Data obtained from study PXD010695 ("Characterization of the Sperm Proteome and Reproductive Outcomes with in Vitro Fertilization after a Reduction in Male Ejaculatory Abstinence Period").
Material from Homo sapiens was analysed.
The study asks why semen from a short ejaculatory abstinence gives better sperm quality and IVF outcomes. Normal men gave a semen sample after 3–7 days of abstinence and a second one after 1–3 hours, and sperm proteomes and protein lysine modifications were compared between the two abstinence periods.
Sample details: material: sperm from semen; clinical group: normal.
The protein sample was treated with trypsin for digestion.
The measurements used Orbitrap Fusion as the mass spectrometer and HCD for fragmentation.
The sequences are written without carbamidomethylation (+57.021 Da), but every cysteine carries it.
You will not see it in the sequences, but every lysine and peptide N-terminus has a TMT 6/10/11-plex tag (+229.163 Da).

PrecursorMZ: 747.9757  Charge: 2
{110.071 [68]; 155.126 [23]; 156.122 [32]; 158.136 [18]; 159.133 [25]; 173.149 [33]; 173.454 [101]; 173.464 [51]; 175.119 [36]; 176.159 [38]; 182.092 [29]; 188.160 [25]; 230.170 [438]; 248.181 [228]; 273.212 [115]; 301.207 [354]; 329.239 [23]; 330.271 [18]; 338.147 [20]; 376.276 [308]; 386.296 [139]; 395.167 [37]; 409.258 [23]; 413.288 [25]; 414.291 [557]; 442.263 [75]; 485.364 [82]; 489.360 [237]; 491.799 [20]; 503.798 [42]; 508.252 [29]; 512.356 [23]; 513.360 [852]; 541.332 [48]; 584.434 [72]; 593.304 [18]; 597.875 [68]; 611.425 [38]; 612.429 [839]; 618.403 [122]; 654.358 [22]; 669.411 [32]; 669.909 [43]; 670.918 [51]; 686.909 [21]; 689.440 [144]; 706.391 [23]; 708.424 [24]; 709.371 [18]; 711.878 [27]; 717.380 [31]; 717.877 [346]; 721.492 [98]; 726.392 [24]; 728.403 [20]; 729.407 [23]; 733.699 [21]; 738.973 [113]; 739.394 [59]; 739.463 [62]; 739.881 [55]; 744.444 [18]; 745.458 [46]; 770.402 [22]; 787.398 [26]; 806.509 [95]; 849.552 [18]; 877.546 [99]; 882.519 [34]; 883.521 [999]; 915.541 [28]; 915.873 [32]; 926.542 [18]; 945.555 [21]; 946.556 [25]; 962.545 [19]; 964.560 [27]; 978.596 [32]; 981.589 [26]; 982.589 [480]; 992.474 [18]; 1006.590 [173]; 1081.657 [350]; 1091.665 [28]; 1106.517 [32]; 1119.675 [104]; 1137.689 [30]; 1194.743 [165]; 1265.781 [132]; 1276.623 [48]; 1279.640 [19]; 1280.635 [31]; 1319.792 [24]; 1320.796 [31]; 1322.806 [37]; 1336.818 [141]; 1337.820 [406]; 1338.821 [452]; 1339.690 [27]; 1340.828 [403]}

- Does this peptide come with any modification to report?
  Negative.

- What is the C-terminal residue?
  K (lysine).

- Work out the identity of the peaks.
  376.276 = y1 | 489.360 = y2 | 618.403 = y3 | 689.440 = y4 | 883.521 = y6 | 442.263 = y6^2 | 982.589 = y7 | 491.799 = y7^2 | 1081.657 = y8 | 541.332 = y8^2 | 1194.743 = y9 | 597.875 = y9^2 | 301.207 = b1 | 414.291 = b2 | 513.360 = b3 | 612.429 = b4 | 806.509 = b6 | 877.546 = b7 | 1006.590 = b8 | 503.798 = b8^2 | 1119.675 = b9 | 273.212 = a1 | 386.296 = a2 | 485.364 = a3 | 584.434 = a4 | 849.552 = a7 | 978.596 = a8 | 738.973 = precursor-18^2 | 739.463 = precursor-17^2 | 395.167 = HGAE internal | 110.071 = H immonium | 230.170 = whole tag

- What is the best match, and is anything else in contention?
  AIVVHGAELK
Match confidence: 99%

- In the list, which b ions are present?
  b1, b2, b3, b4, b6, b7, b8 and b9.

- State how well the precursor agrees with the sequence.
  Calculated m/z: 747.9740; error: +2.2 ppm.

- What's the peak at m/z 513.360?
  The peak at m/z 513.360 is assigned to b3, which represents the first 3 residues (AIV), charge 1+.

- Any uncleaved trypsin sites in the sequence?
  Count: 0.